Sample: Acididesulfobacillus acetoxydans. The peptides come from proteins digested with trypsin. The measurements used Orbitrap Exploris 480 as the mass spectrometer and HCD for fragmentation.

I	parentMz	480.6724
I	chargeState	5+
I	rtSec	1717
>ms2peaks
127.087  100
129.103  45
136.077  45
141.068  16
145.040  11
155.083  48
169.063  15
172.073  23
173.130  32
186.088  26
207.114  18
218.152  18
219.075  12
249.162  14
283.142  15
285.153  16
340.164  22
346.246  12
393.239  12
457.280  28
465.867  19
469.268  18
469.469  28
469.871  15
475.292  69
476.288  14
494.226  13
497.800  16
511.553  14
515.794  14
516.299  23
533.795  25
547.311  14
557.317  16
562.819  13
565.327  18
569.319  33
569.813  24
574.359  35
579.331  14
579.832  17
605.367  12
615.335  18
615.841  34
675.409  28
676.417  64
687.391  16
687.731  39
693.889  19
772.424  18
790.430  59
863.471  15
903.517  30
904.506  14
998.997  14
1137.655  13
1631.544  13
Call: GPANPEVKEKVLAYLDTVEKAK - high
Modified residues: none; Chemical formula: C108H179N27O34; Calculated monoisotopic mass: 2398.3108 Da; Explained intensity: 56%; Backbone bonds with an ion: 12 of 21; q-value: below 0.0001; Protein: MarR-type HTH domain (DEACI_0670, A0A8S0WW30); Location: 4-25; Organism: Acididesulfobacillus acetoxydans; Measured neutral mass: 2398.326 Da
Identified fragments: 127.087 a2, 129.103 y1-H2O, 136.077 imm Y, 155.083 b2, 186.088 internal AN, 218.152 y2, 283.142 internal PAN, 340.164 b4, 346.246 y3, 457.280 y4-H2O, 469.268 y21^5, 469.469 y21^5 iso1, 475.292 y4, 533.795 y9^2, 569.319 y10^2, 574.359 y5, 675.409 y6, 687.391 y18^3, 687.731 y18^3 iso1, 772.424 y7-H2O, 790.430 y7, 903.517 y8, 904.506 b17-H2O^2